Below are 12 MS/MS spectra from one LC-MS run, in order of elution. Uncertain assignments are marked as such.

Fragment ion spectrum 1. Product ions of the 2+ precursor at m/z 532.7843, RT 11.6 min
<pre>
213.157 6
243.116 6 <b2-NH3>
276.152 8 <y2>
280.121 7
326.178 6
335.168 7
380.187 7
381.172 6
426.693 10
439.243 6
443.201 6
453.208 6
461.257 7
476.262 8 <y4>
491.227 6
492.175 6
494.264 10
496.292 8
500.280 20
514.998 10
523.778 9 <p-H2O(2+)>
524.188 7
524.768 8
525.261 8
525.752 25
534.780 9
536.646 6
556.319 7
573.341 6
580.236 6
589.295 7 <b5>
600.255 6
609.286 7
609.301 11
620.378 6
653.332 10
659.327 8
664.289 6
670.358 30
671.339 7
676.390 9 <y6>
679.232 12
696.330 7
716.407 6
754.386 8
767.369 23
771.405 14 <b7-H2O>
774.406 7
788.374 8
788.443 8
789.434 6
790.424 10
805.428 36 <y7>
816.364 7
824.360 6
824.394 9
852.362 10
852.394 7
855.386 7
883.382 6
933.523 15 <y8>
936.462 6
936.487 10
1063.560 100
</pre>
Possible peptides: {"MKETVTVEK": 0.99}
Backbone bonds with an ion: 5 of 8
Species: Flavobacterium johnsoniae
Residues the ladder does not order: T4-V5, T6-V7, E8-K9

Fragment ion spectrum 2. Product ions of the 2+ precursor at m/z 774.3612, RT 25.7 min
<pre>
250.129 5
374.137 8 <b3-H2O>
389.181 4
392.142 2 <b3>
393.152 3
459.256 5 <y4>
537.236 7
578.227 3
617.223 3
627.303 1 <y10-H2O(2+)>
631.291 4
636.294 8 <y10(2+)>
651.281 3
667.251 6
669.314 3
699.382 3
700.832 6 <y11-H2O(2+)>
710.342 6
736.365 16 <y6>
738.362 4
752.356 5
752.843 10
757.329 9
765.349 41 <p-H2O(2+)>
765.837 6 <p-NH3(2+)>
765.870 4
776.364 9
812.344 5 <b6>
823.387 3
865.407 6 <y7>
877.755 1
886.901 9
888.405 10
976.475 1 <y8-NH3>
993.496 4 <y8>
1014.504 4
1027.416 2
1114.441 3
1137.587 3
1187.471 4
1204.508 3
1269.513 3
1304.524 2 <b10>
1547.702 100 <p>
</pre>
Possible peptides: {"EFDYKENYNTPK": 0.90}
Backbone bonds with an ion: 7 of 11
Species: Flavobacterium johnsoniae
Residues the ladder does not order: E1-F2, N7-Y8, N9-T10, P11-K12

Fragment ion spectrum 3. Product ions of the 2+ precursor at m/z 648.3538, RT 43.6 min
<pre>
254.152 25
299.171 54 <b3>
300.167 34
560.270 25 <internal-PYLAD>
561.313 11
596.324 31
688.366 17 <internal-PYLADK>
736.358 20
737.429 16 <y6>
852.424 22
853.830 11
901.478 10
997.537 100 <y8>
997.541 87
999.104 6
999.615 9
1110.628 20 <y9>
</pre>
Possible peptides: {"NALPYLADKYK": 0.90}
Backbone bonds with an ion: 3 of 10
Species: Flavobacterium johnsoniae
Residues the ladder does not order: N1-A2, P4-Y5, L6-K11

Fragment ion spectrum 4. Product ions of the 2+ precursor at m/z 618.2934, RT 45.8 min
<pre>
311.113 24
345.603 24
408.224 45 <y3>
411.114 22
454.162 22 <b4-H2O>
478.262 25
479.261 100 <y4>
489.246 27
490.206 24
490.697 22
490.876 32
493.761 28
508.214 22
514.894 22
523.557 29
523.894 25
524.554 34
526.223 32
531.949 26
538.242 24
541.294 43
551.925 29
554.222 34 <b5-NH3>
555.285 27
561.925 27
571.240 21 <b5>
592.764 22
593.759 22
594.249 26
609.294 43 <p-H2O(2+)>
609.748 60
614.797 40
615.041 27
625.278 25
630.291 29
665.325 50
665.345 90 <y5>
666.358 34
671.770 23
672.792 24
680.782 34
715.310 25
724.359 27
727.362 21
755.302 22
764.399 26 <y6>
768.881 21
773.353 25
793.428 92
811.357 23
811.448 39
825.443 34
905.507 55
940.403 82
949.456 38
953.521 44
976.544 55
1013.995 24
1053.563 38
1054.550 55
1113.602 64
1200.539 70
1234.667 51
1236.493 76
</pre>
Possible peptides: {"ENNNVWAFNK": 0.90}
Backbone bonds with an ion: 4 of 9
Residues the ladder does not order: E1-N4, F8-K10

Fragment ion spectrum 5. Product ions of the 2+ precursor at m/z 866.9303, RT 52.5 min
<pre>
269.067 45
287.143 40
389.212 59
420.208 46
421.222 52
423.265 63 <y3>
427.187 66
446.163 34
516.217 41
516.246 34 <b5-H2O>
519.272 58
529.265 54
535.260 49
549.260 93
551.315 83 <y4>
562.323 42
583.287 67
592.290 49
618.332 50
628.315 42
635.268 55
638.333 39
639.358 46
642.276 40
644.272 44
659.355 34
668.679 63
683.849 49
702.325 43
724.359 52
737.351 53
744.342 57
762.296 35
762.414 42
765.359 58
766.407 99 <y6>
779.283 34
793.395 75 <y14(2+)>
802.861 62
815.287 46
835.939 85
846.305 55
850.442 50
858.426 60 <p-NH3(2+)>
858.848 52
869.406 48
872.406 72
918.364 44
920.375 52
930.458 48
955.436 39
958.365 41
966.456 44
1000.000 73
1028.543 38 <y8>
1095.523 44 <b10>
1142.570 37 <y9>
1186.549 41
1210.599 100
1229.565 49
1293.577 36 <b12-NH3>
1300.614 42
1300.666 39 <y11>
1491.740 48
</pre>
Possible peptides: {"FPTSTGNYVQSQYIK": 0.99}
Backbone bonds with an ion: 8 of 14
Species: Flavobacterium johnsoniae
Residues the ladder does not order: P2-S4, T5-G6, Y8-V9, Y13-K15

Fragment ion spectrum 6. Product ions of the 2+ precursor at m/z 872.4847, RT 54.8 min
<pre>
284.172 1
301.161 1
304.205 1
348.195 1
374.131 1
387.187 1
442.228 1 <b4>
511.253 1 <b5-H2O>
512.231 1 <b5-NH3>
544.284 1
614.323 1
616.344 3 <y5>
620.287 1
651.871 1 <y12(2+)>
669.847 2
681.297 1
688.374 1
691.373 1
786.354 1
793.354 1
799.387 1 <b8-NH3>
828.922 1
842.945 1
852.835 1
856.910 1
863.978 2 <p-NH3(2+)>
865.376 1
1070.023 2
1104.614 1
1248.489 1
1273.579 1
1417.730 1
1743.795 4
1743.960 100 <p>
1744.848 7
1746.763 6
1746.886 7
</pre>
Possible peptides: {"VNLDSLSSLKAPTDKR": 0.60}

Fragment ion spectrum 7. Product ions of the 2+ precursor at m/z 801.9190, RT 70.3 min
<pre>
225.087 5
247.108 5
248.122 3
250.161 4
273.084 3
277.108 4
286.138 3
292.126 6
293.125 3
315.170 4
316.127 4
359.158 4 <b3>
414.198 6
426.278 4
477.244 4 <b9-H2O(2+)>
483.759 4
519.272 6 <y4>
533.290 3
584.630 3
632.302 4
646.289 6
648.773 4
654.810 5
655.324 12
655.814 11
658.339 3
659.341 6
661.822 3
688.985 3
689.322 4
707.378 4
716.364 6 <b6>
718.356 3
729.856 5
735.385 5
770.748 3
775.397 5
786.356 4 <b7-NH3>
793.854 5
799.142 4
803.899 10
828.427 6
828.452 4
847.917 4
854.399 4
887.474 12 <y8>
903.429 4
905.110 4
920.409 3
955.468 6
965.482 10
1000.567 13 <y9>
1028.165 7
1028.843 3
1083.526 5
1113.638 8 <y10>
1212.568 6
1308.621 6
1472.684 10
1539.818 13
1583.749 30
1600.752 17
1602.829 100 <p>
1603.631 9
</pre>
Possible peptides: {"DKDMLLSPAINMVR": 0.90}
Backbone bonds with an ion: 5 of 13
Residues the ladder does not order: D1-D3, S7-I10, N11-R14

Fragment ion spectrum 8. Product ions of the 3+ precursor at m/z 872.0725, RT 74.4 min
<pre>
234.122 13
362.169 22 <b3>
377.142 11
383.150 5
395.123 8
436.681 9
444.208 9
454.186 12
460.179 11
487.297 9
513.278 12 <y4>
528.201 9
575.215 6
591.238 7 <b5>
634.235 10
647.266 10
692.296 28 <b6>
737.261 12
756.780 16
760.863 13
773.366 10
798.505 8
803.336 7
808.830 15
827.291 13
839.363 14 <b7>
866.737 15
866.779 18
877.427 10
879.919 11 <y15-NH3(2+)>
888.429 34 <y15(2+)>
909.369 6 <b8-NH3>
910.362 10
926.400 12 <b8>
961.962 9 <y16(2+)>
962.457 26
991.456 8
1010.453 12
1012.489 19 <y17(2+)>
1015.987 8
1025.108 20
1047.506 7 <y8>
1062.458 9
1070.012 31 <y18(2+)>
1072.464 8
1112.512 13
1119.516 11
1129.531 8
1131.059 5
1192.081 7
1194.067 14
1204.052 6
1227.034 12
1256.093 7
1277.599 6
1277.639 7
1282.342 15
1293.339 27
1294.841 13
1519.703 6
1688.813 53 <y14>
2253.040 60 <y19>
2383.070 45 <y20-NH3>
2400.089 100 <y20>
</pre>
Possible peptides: {"DVFNDTFSGIQIDDEELYHQTK": 0.90}
Backbone bonds with an ion: 9 of 21
Residues the ladder does not order: D1-V2, G9-D14, E15-Y18, H19-K22

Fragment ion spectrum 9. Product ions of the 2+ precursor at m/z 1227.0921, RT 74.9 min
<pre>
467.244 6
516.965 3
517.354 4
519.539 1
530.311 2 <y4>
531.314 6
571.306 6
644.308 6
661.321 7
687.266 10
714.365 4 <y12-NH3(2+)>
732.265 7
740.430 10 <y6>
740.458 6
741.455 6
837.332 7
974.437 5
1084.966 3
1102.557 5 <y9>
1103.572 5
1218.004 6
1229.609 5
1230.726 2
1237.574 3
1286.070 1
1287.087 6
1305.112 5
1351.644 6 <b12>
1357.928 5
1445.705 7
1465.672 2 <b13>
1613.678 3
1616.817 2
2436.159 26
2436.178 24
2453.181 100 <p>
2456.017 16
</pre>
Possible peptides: {"NETAMLTTFNEVNM[Oxidation]TPINQIR": 0.60}

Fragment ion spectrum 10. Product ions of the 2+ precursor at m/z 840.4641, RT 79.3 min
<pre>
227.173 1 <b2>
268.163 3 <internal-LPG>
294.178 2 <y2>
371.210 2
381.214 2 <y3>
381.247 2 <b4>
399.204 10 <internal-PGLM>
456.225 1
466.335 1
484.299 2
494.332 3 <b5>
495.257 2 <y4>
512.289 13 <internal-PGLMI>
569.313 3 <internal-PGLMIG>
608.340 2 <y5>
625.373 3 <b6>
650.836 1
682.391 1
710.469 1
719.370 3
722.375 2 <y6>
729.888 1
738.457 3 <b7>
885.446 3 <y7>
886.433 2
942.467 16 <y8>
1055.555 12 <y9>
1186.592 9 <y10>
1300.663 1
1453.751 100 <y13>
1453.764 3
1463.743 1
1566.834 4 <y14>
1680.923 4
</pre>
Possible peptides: {"LLPGLMIGYNLNSFK": 0.99}
Backbone bonds with an ion: 12 of 14
Species: Flavobacterium johnsoniae
Residues the ladder does not order: P3-G4, F14-K15

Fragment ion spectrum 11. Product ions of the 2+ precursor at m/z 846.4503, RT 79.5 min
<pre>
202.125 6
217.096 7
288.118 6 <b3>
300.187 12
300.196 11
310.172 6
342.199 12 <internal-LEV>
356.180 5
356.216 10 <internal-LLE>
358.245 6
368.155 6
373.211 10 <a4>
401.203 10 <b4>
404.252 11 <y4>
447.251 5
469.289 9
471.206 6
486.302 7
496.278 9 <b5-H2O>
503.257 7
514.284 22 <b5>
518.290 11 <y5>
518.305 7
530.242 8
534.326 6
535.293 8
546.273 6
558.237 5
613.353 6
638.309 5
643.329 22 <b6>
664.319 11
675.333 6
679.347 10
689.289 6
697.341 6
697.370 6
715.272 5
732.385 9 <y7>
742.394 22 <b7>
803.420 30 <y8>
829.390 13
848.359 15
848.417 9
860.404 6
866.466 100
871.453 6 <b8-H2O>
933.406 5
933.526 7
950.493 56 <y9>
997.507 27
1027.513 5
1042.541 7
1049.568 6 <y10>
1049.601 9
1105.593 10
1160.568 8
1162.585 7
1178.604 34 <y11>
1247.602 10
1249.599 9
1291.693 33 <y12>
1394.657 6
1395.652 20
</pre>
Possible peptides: {"ESALLEVFADVNGVTK": 0.99}
Backbone bonds with an ion: 9 of 15
Species: Flavobacterium johnsoniae
Residues the ladder does not order: E1-A3, D10-V11, G13-K16
Probably co-isolated: SLVFSYMGFETSVVK [z=2] - 866.466 y8, 997.507 y9, 1160.568 y10, 1247.602 y11, 1394.657 y12

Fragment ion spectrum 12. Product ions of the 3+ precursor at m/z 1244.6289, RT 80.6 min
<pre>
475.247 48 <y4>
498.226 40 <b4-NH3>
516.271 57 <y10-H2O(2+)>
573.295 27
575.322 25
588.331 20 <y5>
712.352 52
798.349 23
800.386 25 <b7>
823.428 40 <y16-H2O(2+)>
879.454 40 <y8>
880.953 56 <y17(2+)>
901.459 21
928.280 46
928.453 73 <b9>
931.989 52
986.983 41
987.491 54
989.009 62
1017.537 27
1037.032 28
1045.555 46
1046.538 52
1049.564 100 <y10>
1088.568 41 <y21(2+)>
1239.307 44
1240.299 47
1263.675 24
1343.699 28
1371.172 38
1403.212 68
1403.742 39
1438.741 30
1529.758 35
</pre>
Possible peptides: {"TQWVGLDGAPETSTLSLNTPINSSNVGLGFSLVNDK": 0.60}

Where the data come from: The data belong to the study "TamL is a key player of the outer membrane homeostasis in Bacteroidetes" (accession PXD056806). In terms of species, the sample is from Flavobacterium johnsoniae. Experimental condition: medium: CYE medium. Proteolysis: trypsin. Mass spectrometer: timsTOF Pro.